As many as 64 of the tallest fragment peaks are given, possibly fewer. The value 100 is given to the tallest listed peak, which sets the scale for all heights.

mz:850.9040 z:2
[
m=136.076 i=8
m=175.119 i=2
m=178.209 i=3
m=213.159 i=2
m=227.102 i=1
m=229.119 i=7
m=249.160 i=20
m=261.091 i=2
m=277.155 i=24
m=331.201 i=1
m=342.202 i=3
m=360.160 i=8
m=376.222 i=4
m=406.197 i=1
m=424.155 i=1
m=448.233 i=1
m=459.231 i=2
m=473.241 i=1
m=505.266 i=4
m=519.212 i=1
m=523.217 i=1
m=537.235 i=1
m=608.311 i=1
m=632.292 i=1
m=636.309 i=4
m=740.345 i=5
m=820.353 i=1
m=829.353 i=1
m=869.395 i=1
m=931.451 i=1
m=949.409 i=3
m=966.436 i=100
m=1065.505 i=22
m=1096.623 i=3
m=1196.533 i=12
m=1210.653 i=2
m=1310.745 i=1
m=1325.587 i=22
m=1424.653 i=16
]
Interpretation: YLVEMVPEYELC[+57.0215]R (high, 99%)
PTMs: carbamidomethylation on C12
Elemental formula: C76H117N17O23S2
Precursor error: -0.9 ppm
Share of listed intensity explained: 93%
Cleavages seen: 8 of 12
Measured neutral mass: 1699.793 Da
Order taken from the database: Y1-L2, P7-E8, Y9-E10, L11-C12
Fragment annotation:
y7	966.44
b2	277.16
y10	1325.59
y8	1065.51
a2	249.16
y11	1424.65
y9	1196.53
int(VEM)	360.16
Imm-Y	136.08
int(VE)	229.12
y5	740.35
b5	636.31
b4	505.27
b3	376.22
y7-17	949.41
int(LVE)	342.20
y1	175.12
int(LV)	213.16
int(EM)	261.09
int(PE)	227.10
int(PEYEL)	632.29
int(PEYE)	519.21
int(LVEM)	473.24
a5	608.31
y3	448.23
int(YEL)	406.20

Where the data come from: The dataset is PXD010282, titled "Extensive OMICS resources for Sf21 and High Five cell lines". The study's record names Spodoptera frugiperda and Trichoplusia ni. Sample details: strain: High Five; material: cells; extract: tryptic peptides, high pH reversed-phase prefractionated; method: MaxQuant Andromeda peak list, HCD FTMS. The protease used was trypsin. Fragment m/z values are singly charged equivalents where a charge could be assigned, and as recorded otherwise.